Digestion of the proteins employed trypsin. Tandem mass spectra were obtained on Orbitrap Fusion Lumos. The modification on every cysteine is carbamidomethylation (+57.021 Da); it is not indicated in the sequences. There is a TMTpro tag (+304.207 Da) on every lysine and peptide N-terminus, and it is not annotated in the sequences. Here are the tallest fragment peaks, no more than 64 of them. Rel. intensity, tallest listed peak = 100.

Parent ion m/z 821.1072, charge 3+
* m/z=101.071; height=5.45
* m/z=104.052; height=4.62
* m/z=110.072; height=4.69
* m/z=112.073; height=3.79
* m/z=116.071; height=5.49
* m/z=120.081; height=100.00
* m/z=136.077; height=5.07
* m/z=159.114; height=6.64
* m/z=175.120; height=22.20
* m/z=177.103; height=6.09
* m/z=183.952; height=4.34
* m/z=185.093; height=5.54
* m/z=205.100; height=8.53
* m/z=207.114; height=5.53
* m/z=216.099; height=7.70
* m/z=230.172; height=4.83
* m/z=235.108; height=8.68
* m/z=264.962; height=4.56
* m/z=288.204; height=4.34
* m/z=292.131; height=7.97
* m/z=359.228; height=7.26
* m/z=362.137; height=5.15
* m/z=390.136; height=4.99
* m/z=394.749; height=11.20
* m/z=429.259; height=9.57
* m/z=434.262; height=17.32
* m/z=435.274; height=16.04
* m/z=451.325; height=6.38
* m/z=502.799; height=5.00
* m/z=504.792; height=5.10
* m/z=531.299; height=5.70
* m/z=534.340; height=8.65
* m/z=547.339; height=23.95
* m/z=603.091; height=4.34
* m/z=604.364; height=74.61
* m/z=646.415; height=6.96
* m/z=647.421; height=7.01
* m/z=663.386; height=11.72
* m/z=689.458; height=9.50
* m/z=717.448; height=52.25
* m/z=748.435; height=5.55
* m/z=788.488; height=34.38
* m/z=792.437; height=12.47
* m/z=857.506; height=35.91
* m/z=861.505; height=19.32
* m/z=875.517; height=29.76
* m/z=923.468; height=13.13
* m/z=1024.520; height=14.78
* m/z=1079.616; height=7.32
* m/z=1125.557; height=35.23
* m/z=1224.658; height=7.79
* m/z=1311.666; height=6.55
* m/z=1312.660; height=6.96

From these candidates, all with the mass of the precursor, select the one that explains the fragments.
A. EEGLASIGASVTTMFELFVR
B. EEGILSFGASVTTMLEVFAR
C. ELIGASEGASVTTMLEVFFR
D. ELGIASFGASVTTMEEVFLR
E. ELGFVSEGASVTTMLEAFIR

The answer is D.

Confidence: 99%
Ion assignments:
M immonium 104.052
F immonium 120.081
y1 175.120
int(FG-CO) 177.103
int(FG) 205.100
int(SF-CO) 207.114
int(GAS) 216.099
int(SF) 235.108
y2 288.204
int(SFG) 292.131
int(TME) 362.137
int(MEE) 390.136
b1 434.262
y3 435.274
y4 534.340
b2 547.339
b3 604.364
y5 663.386
a4 689.458
b4 717.448
b5 788.488
y6 792.437
b6-H2O 857.506
b6 875.517
y7 923.468
y8 1024.520
b8 1079.616
y9 1125.557
y11 1311.666
y11 iso1 1312.660